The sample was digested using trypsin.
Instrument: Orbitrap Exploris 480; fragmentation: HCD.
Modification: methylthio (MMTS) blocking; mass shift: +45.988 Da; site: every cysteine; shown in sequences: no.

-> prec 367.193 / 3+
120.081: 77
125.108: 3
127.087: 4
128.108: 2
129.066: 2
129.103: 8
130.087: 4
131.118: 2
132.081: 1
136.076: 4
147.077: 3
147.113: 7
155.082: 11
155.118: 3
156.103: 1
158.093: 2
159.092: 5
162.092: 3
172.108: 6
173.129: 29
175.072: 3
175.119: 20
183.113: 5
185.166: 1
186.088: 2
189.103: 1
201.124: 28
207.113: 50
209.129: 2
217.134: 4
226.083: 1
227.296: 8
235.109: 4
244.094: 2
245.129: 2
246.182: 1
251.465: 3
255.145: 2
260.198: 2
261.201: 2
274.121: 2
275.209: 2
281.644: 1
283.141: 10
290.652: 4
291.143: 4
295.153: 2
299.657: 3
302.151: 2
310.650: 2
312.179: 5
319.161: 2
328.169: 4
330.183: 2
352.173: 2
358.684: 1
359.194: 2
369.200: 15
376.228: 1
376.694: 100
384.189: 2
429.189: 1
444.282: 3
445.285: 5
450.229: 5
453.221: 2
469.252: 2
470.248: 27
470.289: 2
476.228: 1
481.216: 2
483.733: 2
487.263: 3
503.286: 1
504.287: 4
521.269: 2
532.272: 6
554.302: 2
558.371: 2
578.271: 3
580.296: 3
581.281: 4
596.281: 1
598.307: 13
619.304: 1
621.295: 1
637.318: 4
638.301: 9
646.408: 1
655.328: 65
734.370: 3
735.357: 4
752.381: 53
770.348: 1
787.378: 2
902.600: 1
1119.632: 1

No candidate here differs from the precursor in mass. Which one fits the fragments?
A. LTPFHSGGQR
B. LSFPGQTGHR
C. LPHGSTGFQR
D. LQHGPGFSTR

B; LSFPGQTGHR. b and y ions matched: 1 for A, 12 for B, 3 for C and 1 for D.

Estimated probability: 99%
Peak identities: {"120.081": "imm. F", "127.087": "internal PG-CO", "155.082": "internal PG", "158.093": "y1-NH3", "173.129": "a2", "175.119": "y1", "183.113": "b2-H2O", "186.088": "internal GQ", "201.124": "b2", "207.113": "internal SF-CO", "217.134": "internal FP-CO", "235.109": "internal SF", "245.129": "internal FP", "251.465": "y7+++", "283.141": "internal PGQ", "290.652": "y5-H2O++", "291.143": "y5-NH3++", "295.153": "y2-NH3", "299.657": "y5++", "302.151": "internal FPG", "312.179": "y2", "319.161": "y6-H2O++", "328.169": "y6++", "330.183": "b3-H2O", "352.173": "y3-NH3", "369.200": "y3", "376.694": "y7++", "384.189": "internal PGQT", "450.229": "y8++", "453.221": "y4-NH3", "470.248": "y4", "578.271": "internal PGQTGH", "580.296": "y5-H2O", "581.281": "y5-NH3", "598.307": "y5", "637.318": "y6-H2O", "638.301": "y6-NH3", "655.328": "y6", "734.370": "y7-H2O", "735.357": "y7-NH3", "752.381": "y7"}